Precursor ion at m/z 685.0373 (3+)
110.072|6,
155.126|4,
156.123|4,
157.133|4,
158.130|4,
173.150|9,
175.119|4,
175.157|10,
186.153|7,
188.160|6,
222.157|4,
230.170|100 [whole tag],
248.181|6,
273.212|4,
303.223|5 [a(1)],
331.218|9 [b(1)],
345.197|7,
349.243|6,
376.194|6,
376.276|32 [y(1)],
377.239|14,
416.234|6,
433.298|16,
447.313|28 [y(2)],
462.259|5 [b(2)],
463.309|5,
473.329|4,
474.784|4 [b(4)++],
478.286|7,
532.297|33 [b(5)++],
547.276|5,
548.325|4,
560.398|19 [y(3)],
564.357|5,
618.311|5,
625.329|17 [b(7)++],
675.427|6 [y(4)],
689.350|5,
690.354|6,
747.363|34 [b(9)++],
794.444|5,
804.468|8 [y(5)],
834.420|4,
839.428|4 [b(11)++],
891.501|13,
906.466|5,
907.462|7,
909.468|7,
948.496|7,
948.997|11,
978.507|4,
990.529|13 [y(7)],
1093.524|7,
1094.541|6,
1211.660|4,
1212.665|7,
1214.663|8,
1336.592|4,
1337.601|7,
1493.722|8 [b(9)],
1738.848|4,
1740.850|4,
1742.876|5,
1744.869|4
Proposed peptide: [TMT6plex]-TMK[TMT6plex]EDADEDIAK[TMT6plex]
Chance of being right: 99%
Molecular formula: C79[13C]12H152N17[15N]3O30S
Calculated mass: 2052.1018 Da
Precursor error: -5.7 ppm
Explained intensity: 52%
Backbone bonds with an ion: 9 of 11
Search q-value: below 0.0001
From protein: Calmegin (clgn, Q08BY9)
Species: Danio rerio
Observed mass: 2052.090 Da

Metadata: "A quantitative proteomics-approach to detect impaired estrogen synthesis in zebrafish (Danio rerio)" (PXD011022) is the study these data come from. Taxon: Danio rerio. Sample details: material: testis; time: 21 days exposure. The protease here was trypsin. Analysis was carried out on Q Exactive.